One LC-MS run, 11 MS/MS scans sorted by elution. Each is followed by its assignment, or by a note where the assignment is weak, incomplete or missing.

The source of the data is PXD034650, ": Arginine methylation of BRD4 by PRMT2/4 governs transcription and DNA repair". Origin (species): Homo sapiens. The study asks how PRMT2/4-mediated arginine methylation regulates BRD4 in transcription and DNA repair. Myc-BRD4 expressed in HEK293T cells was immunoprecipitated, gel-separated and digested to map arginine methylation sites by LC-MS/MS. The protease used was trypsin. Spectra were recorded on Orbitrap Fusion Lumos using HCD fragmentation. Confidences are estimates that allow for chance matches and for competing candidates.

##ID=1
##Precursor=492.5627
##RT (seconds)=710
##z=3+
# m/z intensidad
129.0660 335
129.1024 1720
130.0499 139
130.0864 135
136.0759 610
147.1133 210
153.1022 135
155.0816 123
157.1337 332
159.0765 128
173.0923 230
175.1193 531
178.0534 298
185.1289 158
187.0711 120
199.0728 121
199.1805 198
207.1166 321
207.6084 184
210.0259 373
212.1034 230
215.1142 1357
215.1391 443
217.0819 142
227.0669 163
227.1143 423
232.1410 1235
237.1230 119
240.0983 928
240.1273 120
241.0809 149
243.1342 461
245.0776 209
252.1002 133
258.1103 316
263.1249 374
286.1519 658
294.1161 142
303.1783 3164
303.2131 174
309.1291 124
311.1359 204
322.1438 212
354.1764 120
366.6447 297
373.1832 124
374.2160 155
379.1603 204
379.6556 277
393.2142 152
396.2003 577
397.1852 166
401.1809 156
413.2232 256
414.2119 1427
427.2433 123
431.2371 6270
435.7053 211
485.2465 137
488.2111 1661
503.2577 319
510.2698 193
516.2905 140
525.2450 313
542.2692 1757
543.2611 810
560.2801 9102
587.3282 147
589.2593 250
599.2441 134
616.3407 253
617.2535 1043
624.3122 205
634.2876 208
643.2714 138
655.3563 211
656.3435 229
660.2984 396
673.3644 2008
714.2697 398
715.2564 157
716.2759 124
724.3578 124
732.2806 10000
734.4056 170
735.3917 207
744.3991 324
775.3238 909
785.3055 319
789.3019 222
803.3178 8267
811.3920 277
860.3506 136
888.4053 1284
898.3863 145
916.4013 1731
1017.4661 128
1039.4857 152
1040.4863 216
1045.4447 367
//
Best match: no peptide assigned

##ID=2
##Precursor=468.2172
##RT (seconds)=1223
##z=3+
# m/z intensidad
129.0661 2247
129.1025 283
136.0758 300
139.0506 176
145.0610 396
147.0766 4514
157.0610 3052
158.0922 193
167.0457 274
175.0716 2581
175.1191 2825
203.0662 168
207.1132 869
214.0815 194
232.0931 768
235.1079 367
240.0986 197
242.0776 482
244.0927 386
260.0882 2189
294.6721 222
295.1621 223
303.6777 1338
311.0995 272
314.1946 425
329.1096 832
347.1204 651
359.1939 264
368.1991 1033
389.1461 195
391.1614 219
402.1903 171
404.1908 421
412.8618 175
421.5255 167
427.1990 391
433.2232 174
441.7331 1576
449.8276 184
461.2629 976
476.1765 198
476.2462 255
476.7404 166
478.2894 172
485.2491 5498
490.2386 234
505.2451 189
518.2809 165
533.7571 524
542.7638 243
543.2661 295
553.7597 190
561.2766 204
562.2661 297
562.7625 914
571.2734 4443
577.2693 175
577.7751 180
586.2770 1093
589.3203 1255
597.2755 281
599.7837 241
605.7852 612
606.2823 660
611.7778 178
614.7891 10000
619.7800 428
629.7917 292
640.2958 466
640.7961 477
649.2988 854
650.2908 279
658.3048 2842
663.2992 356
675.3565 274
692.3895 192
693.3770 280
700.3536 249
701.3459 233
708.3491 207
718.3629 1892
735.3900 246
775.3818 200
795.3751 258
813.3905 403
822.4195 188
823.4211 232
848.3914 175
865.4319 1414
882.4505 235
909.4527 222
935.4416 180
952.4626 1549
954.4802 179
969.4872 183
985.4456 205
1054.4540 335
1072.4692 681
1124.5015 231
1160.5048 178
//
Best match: SSSD(cam)SFEQFRR, 0.90
Mods: carbamidomethylation on D4 | Calculated mass: 1401.6273 Da
Peaks accounted for: y1 (175.12), y3 (478.29), y4++ (303.68), y5 (735.39), y5++ (368.20), y6 (882.45), y6++ (441.73), y7 (969.49), y7++ (485.25), y8++ (571.27), y9++ (614.79), y10++ (658.30), b2 (175.07), y1-NH3 (158.09), y2-NH3 (314.19), y3-NH3 (461.26), y4-NH3 (589.32), y4-NH3++ (295.16), y5-NH3 (718.36), y5-H2O++ (359.19), y6-NH3 (865.43), y6-NH3++ (433.22), y7-NH3 (952.46), y7-H2O++ (476.25), y7-NH3++ (476.74), y8-H2O++ (562.27), y8-NH3++ (562.76), y9-H2O++ (605.79), y9-NH3++ (606.28), y10-H2O++ (649.30), b2-H2O (157.06), b3-H2O (244.09), a2 (147.08), int(SF-CO) (207.11), int(SD(cam)-CO) (232.09), int(SF) (235.11), int(SD(cam)-H2O) (242.08), int(SD(cam)) (260.09), int(SSD(cam)-H2O) (329.11), int(SSD(cam)) (347.12), int(EQFR) (561.28)

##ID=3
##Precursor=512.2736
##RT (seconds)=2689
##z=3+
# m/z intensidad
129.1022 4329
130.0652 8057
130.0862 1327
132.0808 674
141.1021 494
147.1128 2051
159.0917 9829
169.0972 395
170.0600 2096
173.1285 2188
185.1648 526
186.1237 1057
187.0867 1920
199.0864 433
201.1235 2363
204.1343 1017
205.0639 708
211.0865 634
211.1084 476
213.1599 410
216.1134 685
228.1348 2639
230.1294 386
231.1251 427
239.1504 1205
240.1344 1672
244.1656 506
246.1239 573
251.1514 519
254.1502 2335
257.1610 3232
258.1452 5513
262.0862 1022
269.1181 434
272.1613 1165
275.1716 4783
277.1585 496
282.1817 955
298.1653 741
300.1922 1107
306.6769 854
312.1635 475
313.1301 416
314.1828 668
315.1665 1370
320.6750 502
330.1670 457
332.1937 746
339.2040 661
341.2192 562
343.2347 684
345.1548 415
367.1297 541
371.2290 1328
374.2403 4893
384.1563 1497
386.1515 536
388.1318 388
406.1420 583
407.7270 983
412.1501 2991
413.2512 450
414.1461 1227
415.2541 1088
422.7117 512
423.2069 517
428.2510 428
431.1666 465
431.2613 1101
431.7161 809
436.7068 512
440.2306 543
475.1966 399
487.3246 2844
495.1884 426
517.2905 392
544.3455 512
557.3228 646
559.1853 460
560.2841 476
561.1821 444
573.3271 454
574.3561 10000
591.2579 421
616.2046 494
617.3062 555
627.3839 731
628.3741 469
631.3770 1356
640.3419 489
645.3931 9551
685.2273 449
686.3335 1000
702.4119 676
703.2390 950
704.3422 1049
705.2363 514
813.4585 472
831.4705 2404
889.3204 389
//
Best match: (cam)-IKNM(ox)GSWASLVQK, 0.50 or IK(cam)NM(ox)GSWASLVQK, 0.25
Peaks accounted for, taking the likeliest candidate: y1 (147.11), y2 (275.17), y3 (374.24), y4 (487.32), y4++ (244.17), y5 (574.36), y6 (645.39), y7 (831.47), b3 (413.25), b4 (560.28), b5 (617.31), b6 (704.34), y1-H2O (129.10), y1-NH3 (130.09), y2-H2O (257.16), y2-NH3 (258.15), y6-H2O (627.38), y7-H2O (813.46), y7-NH3++ (407.73), b2-NH3 (282.18), b2-H2O++ (141.10), b6-CH4SO (640.34), b6-H2O (686.33), b7-H2O++ (436.71), int(SL-CO) (173.13), int(LV-CO) (185.16), int(SL) (201.12), int(M(ox)G) (205.06), int(LV) (213.16), int(VQ) (228.13), int(ASL-H2O) (254.15), int(NM(ox)) (262.09), int(ASL) (272.16), int(SLV) (300.19), int(LVQ) (341.22), int(SWA) (345.15), int(ASLV) (371.23), int(NM(ox)GS) (406.14), int(SLVQ) (428.25), imm(W) (159.09)

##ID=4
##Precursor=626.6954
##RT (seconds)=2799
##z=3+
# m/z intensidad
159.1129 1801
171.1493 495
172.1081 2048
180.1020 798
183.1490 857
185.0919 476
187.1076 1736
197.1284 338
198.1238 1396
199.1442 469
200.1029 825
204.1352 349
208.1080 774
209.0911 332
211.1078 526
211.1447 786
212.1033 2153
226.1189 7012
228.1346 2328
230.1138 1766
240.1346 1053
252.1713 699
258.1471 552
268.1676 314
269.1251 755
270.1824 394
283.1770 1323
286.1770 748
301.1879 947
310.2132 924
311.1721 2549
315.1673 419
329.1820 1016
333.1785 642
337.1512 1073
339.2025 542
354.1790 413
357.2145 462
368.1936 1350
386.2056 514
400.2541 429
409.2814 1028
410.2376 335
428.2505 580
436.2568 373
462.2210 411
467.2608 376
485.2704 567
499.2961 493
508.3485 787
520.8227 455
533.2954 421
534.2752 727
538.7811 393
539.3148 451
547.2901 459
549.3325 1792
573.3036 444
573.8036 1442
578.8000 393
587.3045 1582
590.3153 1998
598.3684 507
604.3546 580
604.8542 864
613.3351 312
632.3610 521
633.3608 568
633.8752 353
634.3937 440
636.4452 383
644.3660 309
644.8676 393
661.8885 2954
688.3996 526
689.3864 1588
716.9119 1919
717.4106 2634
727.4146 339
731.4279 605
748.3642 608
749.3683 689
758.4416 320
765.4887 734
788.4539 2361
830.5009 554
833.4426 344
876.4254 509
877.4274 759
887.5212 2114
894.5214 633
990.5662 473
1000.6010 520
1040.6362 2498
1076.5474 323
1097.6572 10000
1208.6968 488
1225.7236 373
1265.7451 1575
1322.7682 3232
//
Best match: AASVVQPQPLVVVKEEK(cam), 0.70
Peaks accounted for: y1 (204.14), y2 (333.18), y3 (462.22), y4 (590.32), y5 (689.39), y6 (788.45), y7 (887.52), y8 (1000.60), y9 (1097.66), y9++ (549.33), y10 (1225.72), y11 (1322.77), y11++ (661.89), b3 (230.11), b4 (329.18), b5 (428.25), y1-NH3 (187.11), y2-H2O (315.17), y10-NH3 (1208.70), y10-H2O++ (604.35), y10-NH3++ (604.85), y12-H2O++ (716.91), y12-NH3++ (717.41), b3-H2O (212.10), b4-H2O (311.17), b5-H2O (410.24), a4 (301.19), a5 (400.25), int(VV-CO) (171.15), int(PL-CO) (183.15), int(QP-CO) (198.12), int(VV) (199.14), int(PL) (211.14), int(QP) (226.12), int(VQ) (228.13), int(KE-H2O) (240.13), int(KE) (258.15), int(SVV-H2O) (268.17), int(SVV) (286.18), int(PLV) (310.21), int(QPL) (339.20), int(QPQ) (354.18), int(VKE) (357.21), int(PLVV) (409.28), int(PQPL) (436.26), int(PLVVV) (508.35), int(PQPLVV) (634.39), int(PLVVVK) (636.45)

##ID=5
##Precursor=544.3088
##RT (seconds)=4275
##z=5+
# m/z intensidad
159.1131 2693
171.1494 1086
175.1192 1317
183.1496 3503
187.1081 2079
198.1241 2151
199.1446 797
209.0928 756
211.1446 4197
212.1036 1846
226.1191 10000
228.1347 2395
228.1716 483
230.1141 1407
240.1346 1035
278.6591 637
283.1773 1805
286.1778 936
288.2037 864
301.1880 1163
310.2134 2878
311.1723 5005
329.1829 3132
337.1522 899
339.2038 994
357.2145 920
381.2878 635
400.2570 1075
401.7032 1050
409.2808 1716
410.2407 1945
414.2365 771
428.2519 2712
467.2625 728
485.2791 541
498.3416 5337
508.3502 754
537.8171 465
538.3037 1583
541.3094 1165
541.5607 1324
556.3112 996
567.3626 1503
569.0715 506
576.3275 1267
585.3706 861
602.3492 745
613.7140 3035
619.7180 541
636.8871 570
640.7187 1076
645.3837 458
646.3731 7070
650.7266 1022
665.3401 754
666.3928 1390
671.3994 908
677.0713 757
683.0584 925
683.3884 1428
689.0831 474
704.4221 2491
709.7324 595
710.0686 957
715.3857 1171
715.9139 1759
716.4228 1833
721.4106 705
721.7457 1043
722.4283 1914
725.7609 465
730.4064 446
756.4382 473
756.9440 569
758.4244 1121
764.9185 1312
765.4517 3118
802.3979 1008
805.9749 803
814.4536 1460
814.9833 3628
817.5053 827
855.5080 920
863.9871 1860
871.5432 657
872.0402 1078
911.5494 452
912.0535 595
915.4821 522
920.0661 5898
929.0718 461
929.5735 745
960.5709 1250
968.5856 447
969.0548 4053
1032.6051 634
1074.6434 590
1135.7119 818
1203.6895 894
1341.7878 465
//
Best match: AASVVQPQPLVVVKEEKIHS(ph)PIIR, 0.99
Mods: phosphorylation on S20 | Calculated mass: 2716.5041 Da
Peaks accounted for: y1 (175.12), y2 (288.20), y4 (498.34), y5 (665.34), y6 (802.40), y6++ (401.70), y7 (915.48), y11++ (715.39), y12++ (764.92), y13++ (814.45), y14++ (863.99), y14+++ (576.33), y16++ (969.05), y16+++ (646.37), y18+++ (721.41), b3 (230.11), b4 (329.18), b5 (428.25), b6 (556.31), y5-H3PO4 (567.36), y6-H3PO4 (704.42), y7-H3PO4 (817.51), y9-H3PO4 (1074.64), y10-H3PO4 (1203.69), y10-H3PO4++ (602.35), y11-H3PO4++ (666.39), y15-H3PO4++ (871.54), y16-H3PO4++ (920.07), b3-H2O (212.10), b4-H2O (311.17), b5-H2O (410.24), b6-H2O (538.30), a4 (301.19), a5 (400.26), int(SV-CO) (159.11), int(VV-CO) (171.15), int(PL-CO) (183.15), int(SV) (187.11), int(QP-CO) (198.12), int(VV) (199.14), int(PL) (211.14), int(QP) (226.12), int(VQ) (228.13), int(VK) (228.17), int(SVV) (286.18), int(PLV) (310.21), int(QPL) (339.20), int(VKE) (357.21), int(PLVV) (409.28), int(SVVQ) (414.24), int(PLVVV) (508.35), y18+++ isotope (721.75), y15-H3PO4++ isotope (872.04)

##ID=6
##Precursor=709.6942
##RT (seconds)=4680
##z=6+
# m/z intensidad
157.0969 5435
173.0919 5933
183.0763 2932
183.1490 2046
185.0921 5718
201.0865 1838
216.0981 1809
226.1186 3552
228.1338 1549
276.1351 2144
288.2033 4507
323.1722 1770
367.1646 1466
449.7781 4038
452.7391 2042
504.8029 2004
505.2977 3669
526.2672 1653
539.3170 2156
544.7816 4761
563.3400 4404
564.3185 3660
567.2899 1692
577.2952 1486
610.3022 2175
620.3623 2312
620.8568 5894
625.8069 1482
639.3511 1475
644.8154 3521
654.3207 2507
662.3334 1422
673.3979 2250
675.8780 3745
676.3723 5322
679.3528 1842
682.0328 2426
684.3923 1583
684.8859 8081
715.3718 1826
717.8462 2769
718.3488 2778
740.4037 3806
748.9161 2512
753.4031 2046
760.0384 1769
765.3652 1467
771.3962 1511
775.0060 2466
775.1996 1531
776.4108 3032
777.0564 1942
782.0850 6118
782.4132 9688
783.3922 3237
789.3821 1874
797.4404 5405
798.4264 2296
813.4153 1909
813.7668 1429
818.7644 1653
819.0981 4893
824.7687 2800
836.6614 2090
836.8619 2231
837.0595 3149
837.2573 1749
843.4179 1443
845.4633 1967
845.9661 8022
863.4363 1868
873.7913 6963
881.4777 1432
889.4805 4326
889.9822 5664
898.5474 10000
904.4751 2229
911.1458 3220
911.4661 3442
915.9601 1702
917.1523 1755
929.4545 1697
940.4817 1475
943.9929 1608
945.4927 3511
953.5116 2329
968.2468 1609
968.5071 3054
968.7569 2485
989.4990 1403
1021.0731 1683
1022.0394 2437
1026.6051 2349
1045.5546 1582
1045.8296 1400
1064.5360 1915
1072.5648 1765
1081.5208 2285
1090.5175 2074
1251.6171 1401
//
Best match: EAPSPLMIHSPQMSQFQSLTHQSPPQ(deam)QNVQPKKQELR, 0.40 or EAPSPLMIHSPQMSQFQSLTHQSPPQQN(deam)VQPKKQELR, 0.35 or EAPSPLMIHSPQMSQFQSLTHQSPPQQ(deam)NVQPKKQELR, 0.20
Peaks accounted for, taking the likeliest candidate: y2 (288.20), y5 (673.40), y7 (898.55), y7++ (449.78), y8 (1026.61), y9++ (563.34), y10++ (620.36), y11++ (684.39), y12++ (748.92), y13++ (797.44), y14++ (845.97), y14+++ (564.32), y15++ (889.48), y16++ (953.51), y17++ (1022.04), y18++ (1072.56), y18+++ (715.37), y20+++ (782.09), y21+++ (824.77), y22+++ (873.79), y24+++ (945.49), b2 (201.09), b12++ (644.82), y8-H2O++ (504.80), y8-NH3++ (505.30), y11-NH3++ (675.88), y12-NH3++ (740.40), b2-H2O (183.08), b4-H2O (367.16), b6-H2O (577.30), a2 (173.09), int(PS-CO) (157.10), int(PS) (185.09), int(SQ) (216.10), int(PQ) (226.12), int(VQ) (228.13), int(QF) (276.14), int(PSPLM) (526.27), int(PSPLMI) (639.35), y20+++ isotope (782.41), y15++ isotope (889.98)

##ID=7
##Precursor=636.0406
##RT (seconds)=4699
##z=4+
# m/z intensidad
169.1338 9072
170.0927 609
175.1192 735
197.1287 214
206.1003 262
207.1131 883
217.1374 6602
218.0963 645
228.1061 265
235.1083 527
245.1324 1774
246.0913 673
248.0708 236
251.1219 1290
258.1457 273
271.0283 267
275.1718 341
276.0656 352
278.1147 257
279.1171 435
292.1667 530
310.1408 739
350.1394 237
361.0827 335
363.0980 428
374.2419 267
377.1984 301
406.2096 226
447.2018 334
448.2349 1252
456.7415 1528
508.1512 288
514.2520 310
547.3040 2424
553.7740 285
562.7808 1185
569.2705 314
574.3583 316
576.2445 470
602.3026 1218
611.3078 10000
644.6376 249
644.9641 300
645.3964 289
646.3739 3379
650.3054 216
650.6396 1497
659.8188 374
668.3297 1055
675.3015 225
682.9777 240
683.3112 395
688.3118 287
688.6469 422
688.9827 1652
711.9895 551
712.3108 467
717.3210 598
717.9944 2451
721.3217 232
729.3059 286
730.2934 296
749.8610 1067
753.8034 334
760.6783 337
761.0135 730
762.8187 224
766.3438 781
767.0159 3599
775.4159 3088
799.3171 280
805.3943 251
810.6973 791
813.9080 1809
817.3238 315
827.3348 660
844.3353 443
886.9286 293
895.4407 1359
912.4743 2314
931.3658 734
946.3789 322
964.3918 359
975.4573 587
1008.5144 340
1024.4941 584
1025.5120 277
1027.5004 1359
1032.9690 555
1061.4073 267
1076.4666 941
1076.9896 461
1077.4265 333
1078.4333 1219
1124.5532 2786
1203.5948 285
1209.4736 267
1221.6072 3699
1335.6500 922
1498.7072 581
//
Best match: LM(ox)FSN(-nh3)C(cam)YKYNPPDHEVVAMAR, 0.70
Peaks accounted for: y1 (175.12), y3 (377.20), y4 (448.23), y5 (547.30), y6 (646.37), y7 (775.42), y8 (912.47), y8++ (456.74), y9 (1027.50), y9++ (514.25), y10 (1124.55), y10++ (562.78), y11 (1221.61), y11++ (611.31), y12 (1335.65), y12++ (668.33), y13 (1498.71), y13++ (749.86), y14++ (813.91), y15++ (895.44), y16++ (975.46), y16+++ (650.64), y17+++ (682.98), y18+++ (711.99), y19+++ (761.01), y10-H2O++ (553.77), y11-H2O (1203.59), y11-H2O++ (602.30), y12-NH3++ (659.82), y14-NH3++ (805.39), y15-NH3++ (886.93), b2-CH4SO (197.13), int(FS-CO) (207.11), int(FS) (235.11), int(YN) (278.11), int(YK) (292.17), int(PPD) (310.14), int(KYN) (406.21), int(PPDH) (447.20), int(SN(-nh3)C(cam)Y) (508.15), int(YKYN) (569.27), int(PPDHE) (576.24), y17+++ isotope (683.31)

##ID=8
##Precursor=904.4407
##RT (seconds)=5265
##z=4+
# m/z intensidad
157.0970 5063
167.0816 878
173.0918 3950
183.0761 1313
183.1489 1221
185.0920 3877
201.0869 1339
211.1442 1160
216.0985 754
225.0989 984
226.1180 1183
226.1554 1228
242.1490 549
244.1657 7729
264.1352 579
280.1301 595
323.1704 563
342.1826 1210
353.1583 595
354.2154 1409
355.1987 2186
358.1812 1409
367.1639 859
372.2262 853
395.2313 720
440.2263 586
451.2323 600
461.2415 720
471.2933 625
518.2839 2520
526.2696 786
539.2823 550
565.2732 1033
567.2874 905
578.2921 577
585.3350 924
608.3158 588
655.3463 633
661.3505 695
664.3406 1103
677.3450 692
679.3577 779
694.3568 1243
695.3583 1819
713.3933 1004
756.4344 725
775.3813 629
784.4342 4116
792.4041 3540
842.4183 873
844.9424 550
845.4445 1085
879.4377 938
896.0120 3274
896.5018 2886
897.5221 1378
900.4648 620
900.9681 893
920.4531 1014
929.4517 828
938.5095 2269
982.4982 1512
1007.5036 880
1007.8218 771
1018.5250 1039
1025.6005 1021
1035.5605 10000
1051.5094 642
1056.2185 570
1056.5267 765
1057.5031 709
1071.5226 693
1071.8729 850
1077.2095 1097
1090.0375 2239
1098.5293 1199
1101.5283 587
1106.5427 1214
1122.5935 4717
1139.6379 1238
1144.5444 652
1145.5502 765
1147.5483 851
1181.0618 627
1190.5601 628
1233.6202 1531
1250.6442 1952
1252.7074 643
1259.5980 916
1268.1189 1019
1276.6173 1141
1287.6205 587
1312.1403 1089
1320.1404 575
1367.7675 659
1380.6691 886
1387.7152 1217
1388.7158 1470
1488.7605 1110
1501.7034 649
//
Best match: EAPSPLM(ox)IHSPQ(deam)MSQFQSLTHQSPPQQNVQPK, 0.50 or EAPSPLMIHSPQ(deam)M(ox)SQFQSLTHQSPPQQNVQPK, 0.40 or EAPSPLMIHSPQM(ox)SQ(deam)FQSLTHQSPPQQNVQPK, 0.05
Peaks accounted for, taking the likeliest candidate: y2 (244.17), y3 (372.23), y4 (471.29), y5 (585.34), y6 (713.39), y8 (938.51), y9 (1035.56), y9++ (518.28), y10 (1122.59), y11 (1250.64), y12 (1387.72), y12++ (694.36), y13 (1488.76), y15++ (844.94), y17++ (982.50), y17+++ (655.35), y19++ (1090.04), y23++ (1312.14), y24++ (1380.67), y29+++ (1106.54), b2 (201.09), y2-H2O (226.16), y3-H2O (354.22), y3-NH3 (355.20), y8-NH3++ (461.24), y9-NH3 (1018.53), y11-NH3 (1233.62), y14-H2O++ (792.40), y16-NH3++ (900.46), y22-H2O++ (1259.60), y26-H2O++ (1501.70), b2-H2O (183.08), b3-H2O (280.13), b4-H2O (367.16), b12-H2O (1287.62), a2 (173.09), int(PS-CO) (157.10), int(PS-H2O) (167.08), int(PL-CO) (183.15), int(PS) (185.09), int(PL) (211.14), int(SQ) (216.10), int(HS) (225.10), int(PQ) (226.12), int(PPQ) (323.17), int(HQS) (353.16), int(PLM(ox)) (358.18), int(PSPL) (395.23), int(PPQQ) (451.23), int(PPQQN) (565.27), int(PQQNV) (567.29), int(PPQQNV) (664.34), int(PLM(ox)IHS) (695.36), y15++ isotope (845.44), y16-NH3++ isotope (900.97), y12 isotope (1388.72)

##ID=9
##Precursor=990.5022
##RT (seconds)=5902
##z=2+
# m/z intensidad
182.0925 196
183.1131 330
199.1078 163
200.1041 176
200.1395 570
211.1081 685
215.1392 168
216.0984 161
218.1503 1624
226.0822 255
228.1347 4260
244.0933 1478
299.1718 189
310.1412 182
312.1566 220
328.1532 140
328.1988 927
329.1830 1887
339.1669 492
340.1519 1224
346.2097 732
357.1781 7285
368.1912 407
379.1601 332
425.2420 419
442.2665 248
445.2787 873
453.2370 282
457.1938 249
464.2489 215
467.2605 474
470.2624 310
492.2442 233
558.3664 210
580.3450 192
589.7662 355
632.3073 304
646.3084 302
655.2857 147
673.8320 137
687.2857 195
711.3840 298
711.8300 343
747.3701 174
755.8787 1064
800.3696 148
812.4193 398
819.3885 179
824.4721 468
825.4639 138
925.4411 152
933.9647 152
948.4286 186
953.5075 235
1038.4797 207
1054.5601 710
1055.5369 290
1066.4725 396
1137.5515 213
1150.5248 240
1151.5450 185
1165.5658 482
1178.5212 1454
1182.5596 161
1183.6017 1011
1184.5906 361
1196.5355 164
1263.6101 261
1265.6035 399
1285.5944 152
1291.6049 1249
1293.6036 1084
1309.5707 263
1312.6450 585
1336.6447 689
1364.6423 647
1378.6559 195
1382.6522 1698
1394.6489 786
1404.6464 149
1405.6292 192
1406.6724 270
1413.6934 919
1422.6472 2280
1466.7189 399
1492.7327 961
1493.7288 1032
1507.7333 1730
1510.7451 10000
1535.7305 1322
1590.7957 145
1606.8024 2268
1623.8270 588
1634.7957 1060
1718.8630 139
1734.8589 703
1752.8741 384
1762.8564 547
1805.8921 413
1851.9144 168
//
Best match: INELPTEETEIMIVQAK with a sodium ion in place of a proton (+21.982 Da) (unlocalised), 0.90
Peaks accounted for: y2 (218.15), y3 (346.21), y4 (445.28), y5 (558.37), y8 (953.51), y9 (1054.56), y10 (1183.60), y11 (1312.65), y12 (1413.69), y13 (1510.75), y13++ (755.88), y14 (1623.83), y14++ (812.42), y15 (1752.87), y16++ (933.96), b2 (228.13), b3 (357.18), b4 (470.26), b10 (1178.52), b11 (1291.60), b12 (1422.65), b13 (1535.73), b14 (1634.80), b15 (1762.86), y3-H2O (328.20), y13-H2O (1492.73), y13-NH3 (1493.73), y13-NH3++ (747.37), y14-NH3 (1606.80), y15-H2O (1734.86), y16-NH3++ (925.44), b2-NH3 (211.11), b3-H2O (339.17), b3-NH3 (340.15), b4-NH3 (453.24), b12-H2O (1404.65), b12-NH3 (1405.63), a2 (200.14), a3 (329.18), a4 (442.27), a10 (1150.52), a11 (1263.61), a12 (1394.65), a13 (1507.73), int(PT) (199.11), int(QA) (200.10), int(NE-CO) (216.10), int(NE-H2O) (226.08), int(NE) (244.09), int(VQA) (299.17), int(PTE-H2O) (310.14), int(PTE) (328.15), int(PTEE) (457.19)

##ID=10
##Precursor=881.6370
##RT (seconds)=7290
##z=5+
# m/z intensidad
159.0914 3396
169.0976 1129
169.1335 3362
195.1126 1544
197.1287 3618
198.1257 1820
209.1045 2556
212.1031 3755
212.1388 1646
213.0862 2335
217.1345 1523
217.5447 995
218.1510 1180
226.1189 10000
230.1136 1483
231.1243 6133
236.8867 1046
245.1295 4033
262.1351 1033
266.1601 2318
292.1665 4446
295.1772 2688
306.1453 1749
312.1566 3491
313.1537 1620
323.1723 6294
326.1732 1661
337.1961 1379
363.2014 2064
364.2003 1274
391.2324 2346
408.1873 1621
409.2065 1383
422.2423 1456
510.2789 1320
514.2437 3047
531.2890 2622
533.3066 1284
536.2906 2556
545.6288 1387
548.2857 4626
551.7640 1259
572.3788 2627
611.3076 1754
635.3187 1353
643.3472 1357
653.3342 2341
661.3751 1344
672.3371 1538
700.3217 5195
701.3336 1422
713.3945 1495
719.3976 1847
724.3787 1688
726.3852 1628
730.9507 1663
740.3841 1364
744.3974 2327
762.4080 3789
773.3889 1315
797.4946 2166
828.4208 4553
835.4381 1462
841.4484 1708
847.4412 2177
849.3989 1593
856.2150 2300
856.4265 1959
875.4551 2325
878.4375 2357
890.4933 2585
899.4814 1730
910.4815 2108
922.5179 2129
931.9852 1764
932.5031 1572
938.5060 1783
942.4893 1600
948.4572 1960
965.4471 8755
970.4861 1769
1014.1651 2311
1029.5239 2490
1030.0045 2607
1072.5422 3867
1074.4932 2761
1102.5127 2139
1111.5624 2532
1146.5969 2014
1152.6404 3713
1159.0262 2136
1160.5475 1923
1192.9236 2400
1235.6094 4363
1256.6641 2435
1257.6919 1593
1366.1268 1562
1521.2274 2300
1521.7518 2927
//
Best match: no peptide assigned

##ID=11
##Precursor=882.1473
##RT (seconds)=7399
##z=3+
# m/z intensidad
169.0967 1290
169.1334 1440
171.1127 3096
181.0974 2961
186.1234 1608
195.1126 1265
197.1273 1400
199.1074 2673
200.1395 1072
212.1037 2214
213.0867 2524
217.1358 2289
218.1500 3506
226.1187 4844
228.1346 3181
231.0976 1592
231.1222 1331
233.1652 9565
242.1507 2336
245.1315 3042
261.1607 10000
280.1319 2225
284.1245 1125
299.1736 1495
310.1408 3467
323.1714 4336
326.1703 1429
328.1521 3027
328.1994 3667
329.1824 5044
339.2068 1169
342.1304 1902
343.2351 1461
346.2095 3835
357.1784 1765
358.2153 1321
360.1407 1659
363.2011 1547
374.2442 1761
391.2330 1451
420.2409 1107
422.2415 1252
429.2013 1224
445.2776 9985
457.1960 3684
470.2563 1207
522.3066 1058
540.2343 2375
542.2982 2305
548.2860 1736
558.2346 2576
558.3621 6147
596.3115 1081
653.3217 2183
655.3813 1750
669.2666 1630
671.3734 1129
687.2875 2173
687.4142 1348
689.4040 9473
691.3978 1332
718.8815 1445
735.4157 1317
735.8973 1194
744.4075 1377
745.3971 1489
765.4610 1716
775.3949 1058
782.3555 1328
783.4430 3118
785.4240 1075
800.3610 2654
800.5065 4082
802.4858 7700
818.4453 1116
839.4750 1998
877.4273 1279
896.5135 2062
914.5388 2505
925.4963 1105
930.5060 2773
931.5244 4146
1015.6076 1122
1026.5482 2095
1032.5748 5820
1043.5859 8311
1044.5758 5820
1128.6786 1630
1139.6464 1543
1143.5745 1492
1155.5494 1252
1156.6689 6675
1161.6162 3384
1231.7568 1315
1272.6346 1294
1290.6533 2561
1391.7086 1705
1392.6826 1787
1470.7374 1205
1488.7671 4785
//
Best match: LFLQK(cam)INELPTEETEIMIVQAK, 0.70
Peaks accounted for: y2 (218.15), y3 (346.21), y4 (445.28), y5 (558.36), y6 (689.40), y7 (802.49), y8 (931.52), y9 (1032.57), y10 (1161.62), y11 (1290.65), y12 (1391.71), y13 (1488.77), b2 (261.16), b3 (374.24), b5 (687.41), b6 (800.51), b7 (914.54), b8 (1043.59), b8++ (522.31), b9 (1156.67), y2-H2O (200.14), y3-H2O (328.20), y3-NH3 (329.18), y11-H2O (1272.63), y13-H2O (1470.74), b8-NH3 (1026.55), b9-NH3 (1139.65), a2 (233.17), a9 (1128.68), int(PT-CO) (171.11), int(PT-H2O) (181.10), int(PT) (199.11), int(TE-H2O) (213.09), int(IM-CO) (217.14), int(IN) (228.13), int(TE) (231.10), int(LQ) (242.15), int(IM) (245.13), int(VQA) (299.17), int(PTE-H2O) (310.14), int(PTE) (328.15), int(TEE-H2O) (342.13), int(INE) (357.18), int(IMI) (358.22), int(TEE) (360.14), int(PTEE) (457.20), int(PTEETE) (687.29)